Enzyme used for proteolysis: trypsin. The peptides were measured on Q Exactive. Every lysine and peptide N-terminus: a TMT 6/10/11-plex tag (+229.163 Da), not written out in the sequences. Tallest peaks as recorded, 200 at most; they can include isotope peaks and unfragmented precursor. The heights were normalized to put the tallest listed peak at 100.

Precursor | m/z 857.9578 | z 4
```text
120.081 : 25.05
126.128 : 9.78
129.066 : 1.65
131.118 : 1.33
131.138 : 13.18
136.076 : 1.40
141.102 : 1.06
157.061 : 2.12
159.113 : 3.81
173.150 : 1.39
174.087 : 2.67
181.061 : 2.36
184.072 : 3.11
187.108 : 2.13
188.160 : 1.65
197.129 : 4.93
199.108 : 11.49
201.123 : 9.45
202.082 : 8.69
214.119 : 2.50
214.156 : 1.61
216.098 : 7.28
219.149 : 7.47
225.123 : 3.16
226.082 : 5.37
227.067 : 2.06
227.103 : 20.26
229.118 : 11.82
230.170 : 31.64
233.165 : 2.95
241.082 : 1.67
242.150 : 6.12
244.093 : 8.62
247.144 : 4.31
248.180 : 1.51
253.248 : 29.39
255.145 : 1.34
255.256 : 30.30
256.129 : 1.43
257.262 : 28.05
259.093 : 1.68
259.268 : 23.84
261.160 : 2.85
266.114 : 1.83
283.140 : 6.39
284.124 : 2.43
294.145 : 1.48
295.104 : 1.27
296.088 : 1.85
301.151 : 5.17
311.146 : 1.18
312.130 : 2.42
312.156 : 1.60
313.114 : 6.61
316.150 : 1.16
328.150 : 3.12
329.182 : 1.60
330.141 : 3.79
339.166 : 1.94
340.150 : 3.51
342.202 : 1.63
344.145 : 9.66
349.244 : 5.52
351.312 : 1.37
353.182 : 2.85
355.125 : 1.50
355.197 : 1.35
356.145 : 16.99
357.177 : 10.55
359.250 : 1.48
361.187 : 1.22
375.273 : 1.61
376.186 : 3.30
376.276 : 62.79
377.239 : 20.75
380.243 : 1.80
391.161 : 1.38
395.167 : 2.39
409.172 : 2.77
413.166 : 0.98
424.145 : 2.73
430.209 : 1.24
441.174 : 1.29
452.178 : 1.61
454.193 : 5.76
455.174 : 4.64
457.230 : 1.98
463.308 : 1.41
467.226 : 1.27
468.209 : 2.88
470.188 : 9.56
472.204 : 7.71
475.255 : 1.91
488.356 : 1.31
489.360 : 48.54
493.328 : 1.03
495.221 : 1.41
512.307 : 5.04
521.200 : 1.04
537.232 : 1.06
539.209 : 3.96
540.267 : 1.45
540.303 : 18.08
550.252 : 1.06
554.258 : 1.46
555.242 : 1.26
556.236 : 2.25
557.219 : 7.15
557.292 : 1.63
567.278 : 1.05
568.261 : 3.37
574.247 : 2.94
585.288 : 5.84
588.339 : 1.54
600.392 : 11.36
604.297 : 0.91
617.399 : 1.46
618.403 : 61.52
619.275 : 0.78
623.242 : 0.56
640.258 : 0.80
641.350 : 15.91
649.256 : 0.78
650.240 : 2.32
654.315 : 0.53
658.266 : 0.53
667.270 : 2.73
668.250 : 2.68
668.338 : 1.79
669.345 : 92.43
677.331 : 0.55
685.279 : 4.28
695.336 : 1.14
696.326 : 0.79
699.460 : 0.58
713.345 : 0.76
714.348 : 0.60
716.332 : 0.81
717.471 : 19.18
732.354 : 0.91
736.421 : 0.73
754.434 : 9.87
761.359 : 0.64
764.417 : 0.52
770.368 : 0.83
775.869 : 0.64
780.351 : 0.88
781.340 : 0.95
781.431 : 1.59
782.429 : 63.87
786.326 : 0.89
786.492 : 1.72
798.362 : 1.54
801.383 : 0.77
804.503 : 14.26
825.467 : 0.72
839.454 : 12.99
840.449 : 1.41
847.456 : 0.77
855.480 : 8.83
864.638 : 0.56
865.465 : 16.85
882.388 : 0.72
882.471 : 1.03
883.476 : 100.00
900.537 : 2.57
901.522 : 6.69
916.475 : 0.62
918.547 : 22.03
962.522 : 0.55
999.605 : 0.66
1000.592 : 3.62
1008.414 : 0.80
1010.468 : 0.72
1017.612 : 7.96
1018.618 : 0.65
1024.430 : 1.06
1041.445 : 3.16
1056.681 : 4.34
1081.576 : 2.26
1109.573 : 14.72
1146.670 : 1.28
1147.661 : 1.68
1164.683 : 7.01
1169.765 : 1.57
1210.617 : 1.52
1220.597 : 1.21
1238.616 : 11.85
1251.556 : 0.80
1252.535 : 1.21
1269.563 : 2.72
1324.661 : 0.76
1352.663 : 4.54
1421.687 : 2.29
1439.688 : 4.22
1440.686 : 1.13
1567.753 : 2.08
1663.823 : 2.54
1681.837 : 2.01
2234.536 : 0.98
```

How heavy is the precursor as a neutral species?
From (m/z − 1.00728) × 4 we get 3427.802 Da.

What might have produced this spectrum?
FYEITPEENSQLQDLDIFVNSVEIK
Certainty: confident

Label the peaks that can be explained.
120.081 (Imm-F), 126.128 (reporter), 131.138 (reporter), 136.076 (Imm-Y), 159.113 (int SV-CO), 174.087 (int NS-CO), 184.072 (int NS-H2O), 187.108 (int SV), 199.108 (int TP), 201.123 (int DL-CO), 202.082 (int NS), 214.119 (int VN), 214.156 (int QL-CO), 216.098 (int SQ), 219.149 (int FV-CO), 226.082 (int EN-H2O), 227.103 (int PE), 229.118 (int DL), 230.170 (whole tag), 233.165 (int IF-CO), 241.082 (int EE-H2O), 242.150 (int QL), 244.093 (int EN), 247.144 (int FV), 259.093 (int EE), 261.160 (int IF), 283.140 (int VNS-H2O), 301.151 (int VNS), 312.130 (int NSQ-H2O), 316.150 (int SVE), 328.150 (int TPE), 329.182 (int SQL), 330.141 (int NSQ), 342.202 (int LDI), 344.145 (int DLD), 349.244 (a1), 356.145 (int PEE), 357.177 (int LQD), 359.250 (y1-NH3), 361.187 (int FVN), 376.186 (int DIF), 376.276 (y1), 377.239 (b1), 457.230 (int DLDI), 470.188 (int PEEN), 472.204 (int QDLD), 475.255 (int DIFV), 489.360 (y2), 512.307 (a2), 540.303 (b2), 557.219 (int PEENS), 600.392 (y3-H2O), 618.403 (y3), 641.350 (a3), 669.345 (b3), 685.279 (int PEENSQ), 699.460 (y4-H2O), 717.471 (y4), 754.434 (a4), 764.417 (b4-H2O), 782.429 (b4), 786.492 (y5-H2O), 804.503 (y5), 855.480 (a5), 865.465 (b5-H2O), 883.476 (b5), 900.537 (y6-H2O), 901.522 (y6-NH3), 918.547 (y6), 962.522 (b6-H2O), 999.605 (y7-H2O), 1000.592 (y7-NH3), 1017.612 (y7), 1018.618 (y7 M+1), 1081.576 (a7), 1109.573 (b7), 1146.670 (y8-H2O), 1147.661 (y8-NH3), 1164.683 (y8), 1210.617 (a8), 1220.597 (b8-H2O), 1238.616 (b8), 1324.661 (a9), 1352.663 (b9), 1421.687 (b10-H2O), 1439.688 (b10), 1440.686 (b10 M+1), 1567.753 (b11)

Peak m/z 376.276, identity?
The signal at m/z 376.276 is annotated y1: the last residue (K), charge 1+.